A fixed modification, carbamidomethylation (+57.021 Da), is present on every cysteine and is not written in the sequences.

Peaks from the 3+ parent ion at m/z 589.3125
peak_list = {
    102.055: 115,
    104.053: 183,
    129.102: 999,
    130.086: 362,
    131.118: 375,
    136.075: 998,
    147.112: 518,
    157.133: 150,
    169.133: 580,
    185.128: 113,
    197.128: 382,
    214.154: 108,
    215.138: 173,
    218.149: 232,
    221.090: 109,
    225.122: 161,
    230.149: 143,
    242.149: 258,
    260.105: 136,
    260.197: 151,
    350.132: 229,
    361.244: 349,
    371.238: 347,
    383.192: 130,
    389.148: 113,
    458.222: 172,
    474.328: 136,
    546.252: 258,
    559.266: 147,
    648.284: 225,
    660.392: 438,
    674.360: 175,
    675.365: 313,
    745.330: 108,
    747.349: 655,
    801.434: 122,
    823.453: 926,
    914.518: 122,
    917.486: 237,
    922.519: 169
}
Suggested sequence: TSTKN[+0.9840]DVPVYGEITLK
Posterior probability: 90%
Formula: C78H128N18O28; Monoisotopic mass: 1764.9145 Da; Error: +0.6 ppm; Matched intensity: 70%; Backbone bonds with an ion: 9 of 15; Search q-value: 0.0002; Protein: Major surface protein (HMPREF9195_00983, A0AA87NTL4); Measured neutral mass: 1764.916 Da; Order not fixed by the main ion series: T1-D6, G11-E12
Peaks accounted for: [(147.112, "y1"), (260.197, "y2"), (361.244, "y3"), (474.328, "y4"), (660.392, "y6"), (823.453, "y7"), (922.519, "y8"), (648.284, "b6"), (747.349, "b7"), (129.102, "y1-H2O"), (130.086, "y1-NH3"), (169.133, "int(VP-CO)"), (197.128, "int(VP)"), (215.138, "int(IT)"), (221.090, "int(YG)"), (230.149, "int(TK)"), (350.132, "int(YGE)"), (458.222, "int(KN[+0.9840]DV)"), (546.252, "int(PVYGE)"), (102.055, "E immonium"), (136.075, "Y immonium")]

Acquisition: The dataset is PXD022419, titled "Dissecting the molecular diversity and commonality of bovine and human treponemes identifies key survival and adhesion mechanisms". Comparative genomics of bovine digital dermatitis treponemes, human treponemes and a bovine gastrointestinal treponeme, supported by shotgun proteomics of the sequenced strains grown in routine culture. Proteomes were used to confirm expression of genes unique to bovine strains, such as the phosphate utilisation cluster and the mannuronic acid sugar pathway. Conditions of this sample: material: cell pellet. For digestion, trypsin was used. The spectra were recorded on Q Exactive.